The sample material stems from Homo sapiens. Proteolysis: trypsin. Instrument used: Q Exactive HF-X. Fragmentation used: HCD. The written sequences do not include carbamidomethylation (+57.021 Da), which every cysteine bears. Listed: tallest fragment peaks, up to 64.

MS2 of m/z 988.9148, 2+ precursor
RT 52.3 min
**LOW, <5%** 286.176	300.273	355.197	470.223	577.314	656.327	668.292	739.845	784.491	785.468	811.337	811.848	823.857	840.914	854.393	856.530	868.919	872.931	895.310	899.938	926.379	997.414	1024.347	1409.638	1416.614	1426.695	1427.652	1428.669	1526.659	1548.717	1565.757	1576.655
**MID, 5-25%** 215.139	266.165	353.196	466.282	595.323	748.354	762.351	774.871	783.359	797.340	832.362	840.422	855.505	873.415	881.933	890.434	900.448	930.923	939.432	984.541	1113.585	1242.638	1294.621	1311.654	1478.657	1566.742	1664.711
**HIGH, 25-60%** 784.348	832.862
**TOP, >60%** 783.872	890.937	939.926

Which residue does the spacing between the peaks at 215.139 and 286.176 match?
The two peaks differ by 71.037; this matches alanine (A), residue mass 71.037.

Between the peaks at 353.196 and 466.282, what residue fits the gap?
Gap 113.086: leucine or isoleucine (L/I), residue mass 113.084.

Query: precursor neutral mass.
1975.815 Da, obtained as 2 × (m/z − 1.00728).

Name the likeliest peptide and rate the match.
TIAS(ph)DS(ph)EEEAGK(+4)ELSDK(+4) (almost certain)

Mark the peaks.
b2: 215.139
y2: 266.165
b3: 286.176
y3: 353.196
b4-H3PO4: 355.197
y4: 466.282
b5-H3PO4: 470.223
y5-H2O: 577.314
y5: 595.323
y12-H3PO4 2+: 656.327
y14-H3PO4 2+: 797.340
y15-H3PO4 2+: 832.862
y8: 855.505
b8-H3PO4: 895.310
parent-H3PO4 2+: 939.926
y9: 984.541
b9-H3PO4: 1024.347
y10: 1113.585
y11: 1242.638
y12-H3PO4: 1311.654
y12: 1409.638
y13-H3PO4: 1426.695
b14-H3PO4: 1526.659
y15-H3PO4: 1664.711

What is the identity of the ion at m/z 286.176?
That peak, m/z 286.176, is b3: the first 3 residues (TIA), charge 1+.